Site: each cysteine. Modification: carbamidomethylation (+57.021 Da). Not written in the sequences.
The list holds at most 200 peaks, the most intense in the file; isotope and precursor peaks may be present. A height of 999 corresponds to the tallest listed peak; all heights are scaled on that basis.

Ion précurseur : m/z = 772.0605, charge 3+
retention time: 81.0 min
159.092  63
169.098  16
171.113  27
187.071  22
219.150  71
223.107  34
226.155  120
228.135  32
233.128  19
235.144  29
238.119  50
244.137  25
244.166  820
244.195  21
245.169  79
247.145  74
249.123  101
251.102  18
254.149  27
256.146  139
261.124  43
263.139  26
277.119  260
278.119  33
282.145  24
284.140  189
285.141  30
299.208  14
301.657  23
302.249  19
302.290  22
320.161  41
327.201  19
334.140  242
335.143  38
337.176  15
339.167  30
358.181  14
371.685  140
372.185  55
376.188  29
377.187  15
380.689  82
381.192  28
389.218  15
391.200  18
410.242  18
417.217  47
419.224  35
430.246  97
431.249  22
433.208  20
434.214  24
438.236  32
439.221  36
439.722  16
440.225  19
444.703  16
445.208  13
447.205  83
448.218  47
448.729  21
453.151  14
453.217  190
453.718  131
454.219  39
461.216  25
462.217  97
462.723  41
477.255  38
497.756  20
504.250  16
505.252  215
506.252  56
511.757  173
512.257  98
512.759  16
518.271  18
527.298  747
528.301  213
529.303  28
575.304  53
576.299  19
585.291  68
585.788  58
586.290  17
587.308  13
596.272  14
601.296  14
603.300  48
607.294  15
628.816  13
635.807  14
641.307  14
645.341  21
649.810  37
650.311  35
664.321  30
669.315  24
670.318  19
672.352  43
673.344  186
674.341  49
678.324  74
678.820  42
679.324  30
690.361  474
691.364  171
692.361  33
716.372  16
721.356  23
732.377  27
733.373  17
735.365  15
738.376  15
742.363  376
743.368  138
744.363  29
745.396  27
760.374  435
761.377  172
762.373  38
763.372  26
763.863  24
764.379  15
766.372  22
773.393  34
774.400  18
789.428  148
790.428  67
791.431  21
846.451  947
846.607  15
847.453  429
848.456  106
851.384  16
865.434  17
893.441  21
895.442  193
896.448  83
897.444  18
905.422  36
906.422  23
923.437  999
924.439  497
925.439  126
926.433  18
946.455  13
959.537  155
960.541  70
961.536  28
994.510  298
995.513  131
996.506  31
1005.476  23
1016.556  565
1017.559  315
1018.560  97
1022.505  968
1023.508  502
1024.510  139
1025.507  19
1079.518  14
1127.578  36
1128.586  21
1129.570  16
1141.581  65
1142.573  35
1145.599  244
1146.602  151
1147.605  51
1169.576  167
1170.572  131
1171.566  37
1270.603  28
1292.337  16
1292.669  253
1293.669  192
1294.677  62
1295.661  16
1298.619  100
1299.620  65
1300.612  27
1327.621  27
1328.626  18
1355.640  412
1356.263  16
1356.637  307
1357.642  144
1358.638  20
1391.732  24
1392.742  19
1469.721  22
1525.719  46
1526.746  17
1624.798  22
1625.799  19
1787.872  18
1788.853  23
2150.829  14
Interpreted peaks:
923.437  b8
1022.505  b9
846.451  y7
244.166  y2
527.298  y4
1016.556  y9
1023.508  b9 iso1
924.439  b8 iso1
690.361  y5
760.374  b7
847.453  y7 iso1
1355.640  b12
742.363  b7-H2O
1017.559  y9 iso1
1356.637  b12 iso1
994.510  a9
277.119  int FE
1292.669  y11
1145.599  y10
334.140  int FEG
505.252  b4
528.301  y4 iso1
895.442  a8
1293.669  y11 iso1
453.217  b8-H2O^2
284.140  int PW
673.344  b6
511.757  b9^2
761.377  b7 iso1
691.364  y5 iso1
1169.576  b10
959.537  y8
1146.602  y10 iso1
789.428  y6
1357.642  b12 iso2
371.685  b7-H2O^2
256.146  int PW-CO
1024.510  b9 iso2
743.368  b7-H2O iso1
453.718  b8-H2O^2 iso1
1170.572  b10 iso1
995.513  a9 iso1
925.439  b8 iso2
226.155  y2-H2O
848.456  y7 iso2
249.123  int FE-CO
1298.619  b11
512.257  b9^2 iso1
1018.560  y9 iso2
430.246  y3
462.217  b8^2
447.205  int YPW
896.448  a8 iso1
380.689  b7^2
245.169  y2 iso1
247.145  int VF
678.324  b12^2
219.150  int VF-CO
960.541  y8 iso1
585.291  b10^2
790.428  y6 iso1
1299.620  b11 iso1
1141.581  a10
159.092  imm W
1294.677  y11 iso2
585.788  b10^2 iso1
506.252  b4 iso1
372.185  b7-H2O^2 iso1
1147.605  y10 iso2
417.217  int GVYP
261.124  int YP
678.820  b12^2 iso1
462.723  b8^2 iso1
320.161  int GVY
454.219  b8-H2O^2 iso2
477.255  a4
335.143  int FEG iso1
649.810  b11^2
1171.566  b10 iso2
1127.578  y10-H2O
905.422  b8-H2O
650.311  b11^2 iso1
223.107  int SY-CO
278.119  int FE iso1
692.361  y5 iso2
228.135  int GIG
285.141  int PW iso1
679.324  b12^2 iso2
376.188  int VFE
235.144  int YV-CO
961.536  y8 iso2
529.303  y4 iso2
381.192  int PWP
732.377  a7
171.113  int GI
263.139  int YV
1391.732  y12
669.315  b12-H2O^2
434.214  b3
906.422  b8-H2O iso1
1005.476  b9-NH3
301.657  b5^2
1624.798  b15
431.249  y3 iso1
187.071  int EG
791.431  y6 iso2
1128.586  y10-H2O iso1
1358.638  b12 iso3
433.208  int VFEG
327.201  int GIGV
1392.742  y12 iso1
233.128  int YP-CO
1625.799  b15 iso1
1025.507  b9 iso3
897.444  a8 iso2
1787.872  b16
251.102  int SY
586.290  b10^2 iso2
512.759  b9^2 iso2
169.098  int AP
377.187  int VFE iso1
337.176  b6^2
Proposed sequence: RYNAPASYVFEGIGVYPWPK (0.99)
PTMs: none
Molecular formula: C112H156N26O28
Bonds covered: 16 of 19
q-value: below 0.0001
Neutral mass: 2313.160 Da

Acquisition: Origin (species): Ectocarpus siliculosus. The sample: strain: Ec32; material: histones from isolated nuclei; extract: acid-extracted histones, SDS-PAGE gel band, protease digest. Protein digestion was performed with trypsin. Mass spectrometer: Q Exactive HF-X. Fragmentation method: HCD.